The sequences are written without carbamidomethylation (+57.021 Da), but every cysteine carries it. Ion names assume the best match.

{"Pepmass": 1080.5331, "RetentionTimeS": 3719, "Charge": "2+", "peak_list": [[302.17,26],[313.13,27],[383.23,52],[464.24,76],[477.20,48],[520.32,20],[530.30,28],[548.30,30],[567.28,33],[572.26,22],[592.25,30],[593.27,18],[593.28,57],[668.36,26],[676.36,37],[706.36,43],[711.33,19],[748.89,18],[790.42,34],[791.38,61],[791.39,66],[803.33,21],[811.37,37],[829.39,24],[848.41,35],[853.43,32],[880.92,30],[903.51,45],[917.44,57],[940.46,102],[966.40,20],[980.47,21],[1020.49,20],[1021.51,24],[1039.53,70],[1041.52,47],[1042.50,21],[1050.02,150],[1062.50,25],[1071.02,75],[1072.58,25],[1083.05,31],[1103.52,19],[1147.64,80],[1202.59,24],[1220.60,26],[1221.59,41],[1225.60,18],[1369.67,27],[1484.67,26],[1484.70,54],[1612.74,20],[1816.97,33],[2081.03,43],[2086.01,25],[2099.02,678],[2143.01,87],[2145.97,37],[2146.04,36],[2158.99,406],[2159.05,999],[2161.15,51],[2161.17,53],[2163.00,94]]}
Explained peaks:
- 302.17: b3
- 383.23: b4-H2O
- 464.24: y4
- 520.32: a5
- 530.30: b5-H2O
- 548.30: b5
- 593.28: y5
- 676.36: b6
- 706.36: y6
- 791.39: b7
- 848.41: b8
- 853.43: y7
- 917.44: b9-H2O
- 940.46: y8
- 980.47: y17 2+
- 1021.51: y9-H2O
- 1039.53: y9
- 1103.52: b10-H2O
- 1202.59: b11-H2O
- 1220.60: b11
- 1225.60: y10
- 1369.67: y12
- 1484.70: y13
- 1612.74: y14
Candidates, best first: {"LSTVFQDGSWVSFLETSEK": "99%"}
Mods: none; Molecular formula: C98H146N22O33; Theoretical neutral mass: 2159.0423 Da; Mass error: +4.3 ppm; Matched intensity: 21%; Order not fixed by the main ion series: L1-S2, V4-F5, T16-K19

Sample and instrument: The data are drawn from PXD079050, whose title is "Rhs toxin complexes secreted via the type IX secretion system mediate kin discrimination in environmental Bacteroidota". The biological source of the sample is Chryseobacterium nematophagum. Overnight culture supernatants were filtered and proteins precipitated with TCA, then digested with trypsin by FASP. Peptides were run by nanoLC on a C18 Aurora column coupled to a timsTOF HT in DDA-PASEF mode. Recorded for this sample: material: culture supernatant (secreted proteins); time: overnight culture; extract: TCA precipitation. Proteins were subjected to digestion with trypsin. Instrument | timsTOF HT.